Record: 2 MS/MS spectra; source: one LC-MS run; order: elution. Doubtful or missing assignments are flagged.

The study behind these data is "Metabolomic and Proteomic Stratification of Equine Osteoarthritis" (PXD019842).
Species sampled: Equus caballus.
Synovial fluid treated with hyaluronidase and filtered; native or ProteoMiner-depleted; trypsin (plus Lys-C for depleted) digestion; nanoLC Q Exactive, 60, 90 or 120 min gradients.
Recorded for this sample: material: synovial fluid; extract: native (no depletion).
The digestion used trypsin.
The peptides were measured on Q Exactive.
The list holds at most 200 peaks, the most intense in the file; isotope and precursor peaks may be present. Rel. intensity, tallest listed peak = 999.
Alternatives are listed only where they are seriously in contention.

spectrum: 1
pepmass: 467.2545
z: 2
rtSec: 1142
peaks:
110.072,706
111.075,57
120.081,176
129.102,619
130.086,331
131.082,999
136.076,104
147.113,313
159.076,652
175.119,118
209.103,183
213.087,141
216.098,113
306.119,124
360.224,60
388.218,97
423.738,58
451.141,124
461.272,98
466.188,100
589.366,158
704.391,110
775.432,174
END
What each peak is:
147.113: y1
360.224: y3
461.272: y4
589.366: y5
704.391: y6
775.432: y7
388.218: y7^2+
423.738: y8^2+
159.076: b2
129.102: y1-18
130.086: y1-17
131.082: a2
216.098: TN internal
Best match: SAADKTNVK, 99%
Modifications: none
Formula: C38H68N12O15
Monoisotopic mass: 932.4927 Da
Error: +1.9 ppm
Cleavages seen: 7 of 8
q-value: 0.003

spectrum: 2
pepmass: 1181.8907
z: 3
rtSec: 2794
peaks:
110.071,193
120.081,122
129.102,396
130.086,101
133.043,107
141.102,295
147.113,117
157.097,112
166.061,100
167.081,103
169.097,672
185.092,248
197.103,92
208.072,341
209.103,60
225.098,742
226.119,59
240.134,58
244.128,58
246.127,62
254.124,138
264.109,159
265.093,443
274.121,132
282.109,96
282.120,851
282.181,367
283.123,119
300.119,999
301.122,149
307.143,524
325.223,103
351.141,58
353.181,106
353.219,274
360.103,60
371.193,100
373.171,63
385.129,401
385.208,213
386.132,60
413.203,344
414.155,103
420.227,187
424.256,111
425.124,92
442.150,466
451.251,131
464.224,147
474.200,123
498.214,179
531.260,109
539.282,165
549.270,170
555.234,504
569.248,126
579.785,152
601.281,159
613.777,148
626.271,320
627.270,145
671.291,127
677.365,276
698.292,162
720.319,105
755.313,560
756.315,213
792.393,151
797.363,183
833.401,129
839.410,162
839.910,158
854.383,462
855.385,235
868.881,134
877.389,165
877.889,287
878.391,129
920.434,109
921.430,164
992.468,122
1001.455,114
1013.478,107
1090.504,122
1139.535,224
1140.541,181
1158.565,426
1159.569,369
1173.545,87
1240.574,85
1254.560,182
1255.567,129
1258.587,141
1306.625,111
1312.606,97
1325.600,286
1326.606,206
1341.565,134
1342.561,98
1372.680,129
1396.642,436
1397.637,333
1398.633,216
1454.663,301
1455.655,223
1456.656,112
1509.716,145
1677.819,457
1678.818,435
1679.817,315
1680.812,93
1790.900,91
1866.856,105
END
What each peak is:
147.113: y1
307.143: y2
420.227: y3
549.270: y4
677.365: y5
792.393: y6
921.430: y7
992.468: y8
1139.535: y9
1254.560: y10
1325.600: y11
1396.642: y12
1509.716: y13
1677.819: y15
839.410: y15^2+
1790.900: y16
282.120: b2
442.150: b3
555.234: b4
626.271: b5
755.313: b6
854.383: b7
613.777: b10^2+
1341.565: b11
671.291: b11^2+
1454.663: b12
877.389: b15^2+
1866.856: b16
129.102: y1-18
130.086: y1-17
531.260: y4-18
264.109: b2-18
868.881: b15-17^2+
254.124: a2
414.155: a3
141.102: PA-28 internal
157.097: PS-28 internal
167.081: PS-18 internal
169.097: PA internal
185.092: PS internal
244.128: DK internal
246.127: C[Carbamidomethyl]I-28 internal
274.121: C[Carbamidomethyl]I internal
282.109: PSD-18 internal
282.181: LPA internal
300.119: PSD internal
353.219: PALA internal
360.103: EDD internal
371.193: LAAD internal
373.171: KED internal
413.203: DLPS internal
424.256: PALAA internal
474.200: C[Carbamidomethyl]IAE internal
539.282: PALAAD internal
110.071: Imm-H
120.081: Imm-F
133.043: Imm-C(cam)
283.123: b2 isotope
301.122: PSD internal isotope
627.270: b5 isotope
756.315: b6 isotope
839.910: y15^2+ isotope
855.385: b7 isotope
877.889: b15^2+ isotope
878.391: b15^2+ 2nd isotope
1140.541: y9 isotope
1255.567: y10 isotope
1326.606: y11 isotope
1342.561: b11 isotope
1397.637: y12 isotope
1398.633: y12 2nd isotope
1455.655: b12 isotope
1456.656: b12 2nd isotope
1678.818: y15 isotope
1679.817: y15 2nd isotope
1680.812: y15 3rd isotope
Best match: [Carbamidomethyl]-SHC[Carbamidomethyl]IAEVKEDDLPSDLPALAADFAEDKEIC[Carbamidomethyl]K, 70%